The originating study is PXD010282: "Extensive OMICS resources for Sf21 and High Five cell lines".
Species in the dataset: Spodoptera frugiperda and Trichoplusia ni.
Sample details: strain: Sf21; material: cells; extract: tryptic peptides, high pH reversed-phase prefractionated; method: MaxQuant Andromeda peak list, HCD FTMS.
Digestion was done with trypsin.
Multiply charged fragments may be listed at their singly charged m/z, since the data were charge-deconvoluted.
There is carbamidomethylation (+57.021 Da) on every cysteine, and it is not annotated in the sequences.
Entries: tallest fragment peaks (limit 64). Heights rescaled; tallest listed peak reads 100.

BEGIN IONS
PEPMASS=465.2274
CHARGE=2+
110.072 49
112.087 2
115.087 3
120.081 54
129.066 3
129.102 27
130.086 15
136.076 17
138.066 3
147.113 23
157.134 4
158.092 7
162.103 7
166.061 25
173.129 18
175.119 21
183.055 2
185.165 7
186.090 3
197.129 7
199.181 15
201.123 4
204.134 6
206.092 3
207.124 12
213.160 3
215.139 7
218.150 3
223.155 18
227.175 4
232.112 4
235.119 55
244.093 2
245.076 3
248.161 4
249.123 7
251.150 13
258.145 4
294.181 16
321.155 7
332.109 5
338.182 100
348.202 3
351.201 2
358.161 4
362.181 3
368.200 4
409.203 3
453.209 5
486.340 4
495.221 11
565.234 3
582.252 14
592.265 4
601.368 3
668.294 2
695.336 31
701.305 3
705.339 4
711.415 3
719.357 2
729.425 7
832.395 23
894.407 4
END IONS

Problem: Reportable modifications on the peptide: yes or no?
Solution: No reportable modification.

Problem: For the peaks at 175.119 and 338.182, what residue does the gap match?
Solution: The difference is 163.063, which corresponds to tyrosine (Y), residue mass 163.063.

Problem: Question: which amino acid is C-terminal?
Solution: It is arginine (R).

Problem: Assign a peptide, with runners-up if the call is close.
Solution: PHIEDYR
ID confidence: 99%

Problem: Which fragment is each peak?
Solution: immonium H = 110.072; immonium R-NH3 = 112.087; immonium Y = 136.076; y(1)-NH3 = 158.092; y(1) = 175.119; a(2) = 207.124; internal-HI-CO = 223.155; b(2) = 235.119; internal-ED = 245.076; internal-HI = 251.150; y(2)-NH3 = 321.155; y(2) = 338.182; b(3) = 348.202; internal-IED = 358.161; y(3) = 453.209; internal-HIED = 495.221; y(4) = 582.252; y(5) = 695.336; y(6) = 832.395

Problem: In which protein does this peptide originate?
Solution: Proteasome activator complex subunit 3 isoform X1 (LOC118268860, A0A9R0D430, Spodoptera frugiperda), residues 196 to 202.

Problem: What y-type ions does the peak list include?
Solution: y1, y2, y3, y4, y5 and y6.